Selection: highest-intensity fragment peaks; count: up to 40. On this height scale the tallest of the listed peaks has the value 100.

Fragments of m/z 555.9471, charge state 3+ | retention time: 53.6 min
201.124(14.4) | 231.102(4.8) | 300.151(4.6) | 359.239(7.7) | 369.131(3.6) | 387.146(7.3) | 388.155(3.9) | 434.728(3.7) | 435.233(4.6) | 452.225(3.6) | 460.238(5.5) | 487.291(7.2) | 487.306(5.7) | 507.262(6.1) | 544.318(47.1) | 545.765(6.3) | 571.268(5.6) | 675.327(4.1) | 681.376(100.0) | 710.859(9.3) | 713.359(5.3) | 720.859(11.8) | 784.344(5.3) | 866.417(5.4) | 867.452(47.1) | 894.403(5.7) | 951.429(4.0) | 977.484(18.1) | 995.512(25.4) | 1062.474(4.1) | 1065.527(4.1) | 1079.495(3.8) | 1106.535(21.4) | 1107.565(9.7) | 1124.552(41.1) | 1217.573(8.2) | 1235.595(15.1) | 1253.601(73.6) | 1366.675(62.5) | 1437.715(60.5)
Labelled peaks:
y3	359.239
y5	544.318
y6	681.376
y7	867.452
y8	995.512
y9	1124.552
y10	1253.601
y11	1366.675
y12	1437.715
b3	300.151
y9-H2O	1106.535
y10-H2O	1235.595
y11-NH3++	675.327
a2	201.124
EEQ internal	387.146
Best hit: DLALEEQWHGQAIR
Chance of being right: 0.99
Theoretical neutral mass: 1664.8271 Da; Explained intensity: 77%; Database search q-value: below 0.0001; Protein match: 1-aminocyclopropane-1-carboxylate synthase homolog (inactive) like (ACCSL, A0AAA9T1J8); Protein positions: 188-201

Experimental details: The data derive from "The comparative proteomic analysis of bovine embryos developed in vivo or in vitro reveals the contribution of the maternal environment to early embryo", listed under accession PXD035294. This sample is of Bos taurus origin. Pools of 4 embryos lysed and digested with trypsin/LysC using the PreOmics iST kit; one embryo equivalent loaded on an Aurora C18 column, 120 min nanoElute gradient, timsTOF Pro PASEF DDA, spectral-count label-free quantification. The enzyme used for digestion was trypsin. Spectra from timsTOF.